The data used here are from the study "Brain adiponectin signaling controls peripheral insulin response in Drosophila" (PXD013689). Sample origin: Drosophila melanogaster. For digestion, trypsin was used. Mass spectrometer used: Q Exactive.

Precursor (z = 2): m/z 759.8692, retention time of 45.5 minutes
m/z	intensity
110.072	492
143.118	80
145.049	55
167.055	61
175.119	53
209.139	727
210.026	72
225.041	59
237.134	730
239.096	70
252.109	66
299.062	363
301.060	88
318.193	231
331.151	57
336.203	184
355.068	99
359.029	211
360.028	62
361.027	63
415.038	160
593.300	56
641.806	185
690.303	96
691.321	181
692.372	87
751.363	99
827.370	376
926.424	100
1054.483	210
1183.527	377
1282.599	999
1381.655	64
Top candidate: HVVEQVHEEQER
Probability correct: 99%
Elemental formula: C63H99N21O23
Theoretical neutral mass: 1517.7223 Da
Precursor mass error: +1.0 ppm
Backbone bonds with an ion: 8 of 11
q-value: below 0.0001
Source protein: Paramyosin, long form (Prm, P35415)
Location: 694-705
Organism: Drosophila melanogaster
Precursor neutral mass: 1517.724 Da
Annotation:
immonium H 110.07
y1 175.12
a2 209.14
b2 237.13
b3-H2O 318.19
b3 336.20
b5 593.30
y10 2+ 641.81
y5 690.30
b6 692.37
precursor-NH3 2+ 751.36
y6 827.37
y7 926.42
y8 1054.48
y9 1183.53
y10 1282.60
y11 1381.66